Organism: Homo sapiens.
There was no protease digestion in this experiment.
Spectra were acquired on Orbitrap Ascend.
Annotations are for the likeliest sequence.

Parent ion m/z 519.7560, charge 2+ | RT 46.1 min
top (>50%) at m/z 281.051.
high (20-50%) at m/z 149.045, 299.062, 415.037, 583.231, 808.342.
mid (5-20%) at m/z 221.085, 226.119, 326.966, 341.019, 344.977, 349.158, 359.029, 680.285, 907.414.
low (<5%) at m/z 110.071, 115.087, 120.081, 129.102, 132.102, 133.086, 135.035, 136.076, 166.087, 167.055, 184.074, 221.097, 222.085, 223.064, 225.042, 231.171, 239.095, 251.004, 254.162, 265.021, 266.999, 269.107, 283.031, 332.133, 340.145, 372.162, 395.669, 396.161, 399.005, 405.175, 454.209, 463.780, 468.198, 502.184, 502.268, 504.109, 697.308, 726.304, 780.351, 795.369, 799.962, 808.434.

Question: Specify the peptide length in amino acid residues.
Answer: Residue count: 9.

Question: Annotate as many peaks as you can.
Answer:
808.342  b7
583.231  b5
680.285  b6
907.414  b8
231.171  y2
396.161  b7-NH3^2
132.102  y1
454.209  b8^2
340.145  b3
269.107  b2
110.071  Imm-H
780.351  a7
332.133  b6-NH3^2
395.669  b7-H2O^2

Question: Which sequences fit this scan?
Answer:
1. MHAQDPQVL (0.99)

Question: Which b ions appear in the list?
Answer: b2, b3, b5, b6, b7 and b8.

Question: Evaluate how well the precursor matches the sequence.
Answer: Taking 519.7555 as the calculated m/z, the error equals +1.0 ppm.

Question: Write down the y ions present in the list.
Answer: y1 and y2.